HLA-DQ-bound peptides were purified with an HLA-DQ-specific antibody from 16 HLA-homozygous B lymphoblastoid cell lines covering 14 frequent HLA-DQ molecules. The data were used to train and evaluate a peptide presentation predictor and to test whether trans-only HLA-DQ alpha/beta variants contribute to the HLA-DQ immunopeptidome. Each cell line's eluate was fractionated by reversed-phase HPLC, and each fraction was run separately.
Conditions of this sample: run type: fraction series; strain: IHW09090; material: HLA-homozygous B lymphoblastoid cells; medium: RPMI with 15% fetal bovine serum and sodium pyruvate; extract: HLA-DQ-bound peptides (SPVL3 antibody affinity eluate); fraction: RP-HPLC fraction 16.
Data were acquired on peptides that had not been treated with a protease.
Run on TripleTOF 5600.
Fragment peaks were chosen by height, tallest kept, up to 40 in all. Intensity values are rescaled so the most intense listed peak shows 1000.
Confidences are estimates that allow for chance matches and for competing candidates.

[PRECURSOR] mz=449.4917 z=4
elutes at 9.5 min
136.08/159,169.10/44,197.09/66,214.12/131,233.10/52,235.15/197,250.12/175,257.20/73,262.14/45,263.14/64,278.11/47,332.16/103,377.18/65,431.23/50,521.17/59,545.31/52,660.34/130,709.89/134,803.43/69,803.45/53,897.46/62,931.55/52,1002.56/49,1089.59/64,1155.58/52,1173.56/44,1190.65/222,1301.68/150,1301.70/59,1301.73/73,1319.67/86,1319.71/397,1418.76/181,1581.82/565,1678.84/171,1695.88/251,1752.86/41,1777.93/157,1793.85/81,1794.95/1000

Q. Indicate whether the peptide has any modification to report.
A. No, nothing to report.

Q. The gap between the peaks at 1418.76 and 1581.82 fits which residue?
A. Measured gap 163.06 versus residue mass 163.06: a match to tyrosine (Y).

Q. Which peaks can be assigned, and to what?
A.
ion	m/z
y2	262.14
y7	803.43
y8	931.55
y9	1002.56
y10	1089.59
y10(2+)	545.31
y11	1190.65
y12	1319.71
y12(2+)	660.34
y13	1418.76
y13(2+)	709.89
y14	1581.82
y15	1695.88
b2	214.12
b3	377.18
y12-18	1301.68
y15-17	1678.84
b2-17	197.09
parent	1794.95
internal NY-28	250.12
internal NY	278.11
immonium Y	136.08

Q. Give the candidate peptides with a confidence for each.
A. VNYVETSAKTRANVDK (99%)

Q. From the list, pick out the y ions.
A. y2, y7, y8, y9, y10, y11, y12, y13, y14 and y15.

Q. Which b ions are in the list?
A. b2 and b3.

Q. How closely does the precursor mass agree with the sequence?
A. Calculation gives m/z 449.4891, hence an error of +5.9 ppm.